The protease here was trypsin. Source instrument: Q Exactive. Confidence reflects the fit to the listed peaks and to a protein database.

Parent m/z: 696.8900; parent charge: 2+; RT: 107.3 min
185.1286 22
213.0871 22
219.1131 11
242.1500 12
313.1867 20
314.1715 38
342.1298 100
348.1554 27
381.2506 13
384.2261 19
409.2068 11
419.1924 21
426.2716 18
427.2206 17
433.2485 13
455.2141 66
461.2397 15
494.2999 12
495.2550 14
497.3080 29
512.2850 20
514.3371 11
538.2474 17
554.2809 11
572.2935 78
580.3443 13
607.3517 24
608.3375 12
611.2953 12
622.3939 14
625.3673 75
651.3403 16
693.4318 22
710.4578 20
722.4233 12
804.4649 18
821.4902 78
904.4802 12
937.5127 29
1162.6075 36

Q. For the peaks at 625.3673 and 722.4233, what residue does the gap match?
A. The gap is 97.0560, which matches proline (P), residue mass 97.0528.

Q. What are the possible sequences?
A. LALQAQPVPDELV (very high)

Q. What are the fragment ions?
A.
- b2, 185.1286
- int(ALQ), 313.1867
- int(PDE), 342.1298
- int(ALQA), 384.2261
- int(PVPD), 409.2068
- b4, 426.2716
- int(PDEL), 455.2141
- b5, 497.3080
- int(PVPDE), 538.2474
- y5-H2O, 554.2809
- y5, 572.2935
- b6-H2O, 607.3517
- b6-NH3, 608.3375
- b6, 625.3673
- int(PVPDEL), 651.3403
- b7, 722.4233
- b8-NH3, 804.4649
- b8, 821.4902
- b11, 1162.6075

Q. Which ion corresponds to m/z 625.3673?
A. The m/z 625.3673 peak is b6, meaning the first 6 residues (LALQAQ), charge 1+.

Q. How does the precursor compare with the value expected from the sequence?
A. The deviation from the calculated m/z of 696.8903 is -0.4 ppm.